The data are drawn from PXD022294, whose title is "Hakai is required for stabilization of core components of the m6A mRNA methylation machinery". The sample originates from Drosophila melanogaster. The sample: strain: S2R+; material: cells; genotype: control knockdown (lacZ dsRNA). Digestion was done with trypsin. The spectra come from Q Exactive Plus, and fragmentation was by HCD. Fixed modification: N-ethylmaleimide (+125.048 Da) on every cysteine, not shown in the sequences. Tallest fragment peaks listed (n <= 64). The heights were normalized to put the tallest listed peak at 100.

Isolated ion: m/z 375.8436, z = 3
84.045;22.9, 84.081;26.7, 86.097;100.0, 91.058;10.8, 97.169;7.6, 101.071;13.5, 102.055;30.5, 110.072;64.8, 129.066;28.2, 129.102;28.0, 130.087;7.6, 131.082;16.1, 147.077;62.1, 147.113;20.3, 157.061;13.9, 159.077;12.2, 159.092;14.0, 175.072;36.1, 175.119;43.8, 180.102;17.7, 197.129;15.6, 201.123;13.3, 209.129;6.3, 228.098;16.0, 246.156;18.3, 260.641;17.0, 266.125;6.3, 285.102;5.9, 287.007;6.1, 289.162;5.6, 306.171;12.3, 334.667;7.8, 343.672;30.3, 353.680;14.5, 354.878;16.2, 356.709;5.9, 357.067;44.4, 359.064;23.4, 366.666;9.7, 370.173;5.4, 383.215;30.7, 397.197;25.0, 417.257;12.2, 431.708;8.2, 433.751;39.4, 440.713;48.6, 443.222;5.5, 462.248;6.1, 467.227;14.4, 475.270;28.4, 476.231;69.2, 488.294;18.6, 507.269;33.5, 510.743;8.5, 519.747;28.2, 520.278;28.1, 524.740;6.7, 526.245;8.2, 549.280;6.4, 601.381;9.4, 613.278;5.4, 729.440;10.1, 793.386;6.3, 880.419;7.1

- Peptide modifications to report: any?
  Nope.

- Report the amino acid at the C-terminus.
  The residue is arginine (R).

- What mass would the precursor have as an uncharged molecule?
  With 1.00728 as the proton mass, (m/z − 1.00728) × 3 = 1124.509 Da.

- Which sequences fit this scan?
  - SSASSWHHAR (0.99)

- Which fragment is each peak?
  - 110.072: imm. H
- 131.082: internal-SA-CO
- 147.077: a2
- 157.061: b2-H2O
- 159.077: internal-SA
- 159.092: imm. W
- 175.072: b2
- 175.119: y1
- 228.098: b3-H2O
- 246.156: y2
- 260.641: y4++
- 353.680: y5++
- 370.173: precursor-NH3+++
- 383.215: y3
- 397.197: y6++
- 431.708: y7-H2O++
- 440.713: y7++
- 467.227: y8-H2O++
- 476.231: y8++
- 510.743: y9-H2O++
- 519.747: y9++
- 520.278: y4
- 793.386: y6
- 880.419: y7
Apparently also in the isolation window: LM[Oxidation]HQLANRK, 3+, precursor 376.21. Ions: y1 147.113, y3 417.257, y4 488.294, b4 526.245, y5 601.381, y6 729.440